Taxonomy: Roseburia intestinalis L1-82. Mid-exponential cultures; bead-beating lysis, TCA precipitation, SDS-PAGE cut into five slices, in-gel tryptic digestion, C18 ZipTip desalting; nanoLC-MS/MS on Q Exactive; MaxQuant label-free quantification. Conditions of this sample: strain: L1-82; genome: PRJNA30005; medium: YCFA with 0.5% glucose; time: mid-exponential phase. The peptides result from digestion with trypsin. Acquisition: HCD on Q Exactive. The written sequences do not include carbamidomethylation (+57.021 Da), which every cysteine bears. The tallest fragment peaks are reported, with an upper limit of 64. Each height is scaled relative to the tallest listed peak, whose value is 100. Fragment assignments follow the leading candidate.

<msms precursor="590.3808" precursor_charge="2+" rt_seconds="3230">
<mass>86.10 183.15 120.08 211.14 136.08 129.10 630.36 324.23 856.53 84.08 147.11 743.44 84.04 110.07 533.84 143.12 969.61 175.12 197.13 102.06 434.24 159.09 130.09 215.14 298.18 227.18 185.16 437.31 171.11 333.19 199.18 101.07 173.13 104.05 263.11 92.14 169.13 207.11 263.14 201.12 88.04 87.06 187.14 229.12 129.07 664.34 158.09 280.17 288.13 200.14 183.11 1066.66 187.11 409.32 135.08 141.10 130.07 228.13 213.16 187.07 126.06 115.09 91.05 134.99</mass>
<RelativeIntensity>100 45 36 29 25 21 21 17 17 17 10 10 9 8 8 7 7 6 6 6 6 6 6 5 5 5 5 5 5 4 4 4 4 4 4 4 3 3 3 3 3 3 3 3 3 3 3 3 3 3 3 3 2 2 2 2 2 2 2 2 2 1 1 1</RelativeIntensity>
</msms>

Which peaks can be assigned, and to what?
147.11 y1, 333.19 y2, 434.24 y3, 630.36 y5, 743.44 y6, 856.53 y7, 969.61 y8, 1066.66 y9, 533.84 y9 2+, 211.14 b2, 324.23 b3, 437.31 b4, 129.10 y1-H2O, 130.09 y1-NH3, 183.15 a2, 409.32 a4, 169.13 int(PV-CO), 173.13 int(VT-CO), 183.11 int(VT-H2O), 197.13 int(PV), 199.18 int(IL-CO), 201.12 int(VT), 227.18 int(IL), 280.17 int(PVT-H2O), 288.13 int(TW), 298.18 int(PVT), 84.08 immonium K-NH3, 86.10 immonium L/I, 159.09 immonium W

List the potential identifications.
IPILLPVTWK
Assignment confidence: confident, 99%

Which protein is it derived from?
Glycosyl hydrolase, family 43 (RIL182_00858, C7GDW5), residues 259 to 268.

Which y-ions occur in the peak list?
y1, y2, y3, y5, y6, y7, y8 and y9.

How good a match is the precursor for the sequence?
The calculated value is m/z 590.3786, and the resulting error is +3.7 ppm.

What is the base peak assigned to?
m/z 86.10: immonium L/I, the immonium ion of leucine or isoleucine.